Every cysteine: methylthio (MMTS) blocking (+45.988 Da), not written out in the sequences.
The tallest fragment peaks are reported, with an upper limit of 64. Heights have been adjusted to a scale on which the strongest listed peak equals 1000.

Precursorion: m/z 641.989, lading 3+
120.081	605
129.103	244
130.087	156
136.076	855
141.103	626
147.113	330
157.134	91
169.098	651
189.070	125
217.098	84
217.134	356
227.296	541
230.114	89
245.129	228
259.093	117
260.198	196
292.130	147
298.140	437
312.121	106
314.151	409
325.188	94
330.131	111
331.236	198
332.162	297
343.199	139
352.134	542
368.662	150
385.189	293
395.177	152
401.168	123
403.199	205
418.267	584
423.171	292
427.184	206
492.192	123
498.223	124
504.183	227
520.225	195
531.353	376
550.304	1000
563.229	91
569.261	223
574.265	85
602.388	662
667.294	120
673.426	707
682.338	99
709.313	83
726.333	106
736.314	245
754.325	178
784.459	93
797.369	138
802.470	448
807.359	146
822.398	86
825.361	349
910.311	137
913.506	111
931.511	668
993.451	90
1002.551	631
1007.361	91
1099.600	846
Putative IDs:
* MGYAPFSAPAEEAAISALK | 99%
Modifications: none
Elemental formula: C87H134N20O27S
Backbone bonds with an ion: 17 of 18
Precursor neutral mass: 1922.945 Da
Assigned peaks: y1 (147.113); y2 (260.198); y3 (331.236); y4 (418.267); y5 (531.353); y6 (602.388); y7 (673.426); y8 (802.470); y9 (931.511); y10 (1002.551); y11 (1099.600); y11++ (550.304); b2 (189.070); b3 (352.134); b4 (423.171); b5 (520.225); b6 (667.294); b7 (754.325); b8 (825.361); b10 (993.451); y1-H2O (129.103); y1-NH3 (130.087); y8-H2O (784.459); y9-H2O (913.506); b7-H2O (736.314); b8-H2O (807.359); a4 (395.177); a7 (726.333); a8 (797.369); int(AP-CO) (141.103); int(AP) (169.098); int(PF-CO) (217.134); int(PF) (245.129); int(EE) (259.093); int(GYA) (292.130); int(PAE) (298.140); int(AEE-H2O) (312.121); int(AEE) (330.131); int(YAP) (332.162); int(AAIS) (343.199); int(AEEA) (401.168); int(APFS) (403.199); int(PAEE) (427.184); int(PAEEA) (498.223); int(PAEEAA) (569.261); Imm-F (120.081); Imm-Y (136.076)

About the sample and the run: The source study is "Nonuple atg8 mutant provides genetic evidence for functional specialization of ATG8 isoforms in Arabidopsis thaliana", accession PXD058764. Species sampled: Arabidopsis thaliana. Recorded for this sample: strain: Col-0; material: seedlings, 7-day-old; extract: streptavidin pull-down of biotinylated proteins, on-bead trypsin digest. Peptides were produced with trypsin as the protease. Spectra were recorded on Orbitrap Exploris 480 using HCD fragmentation.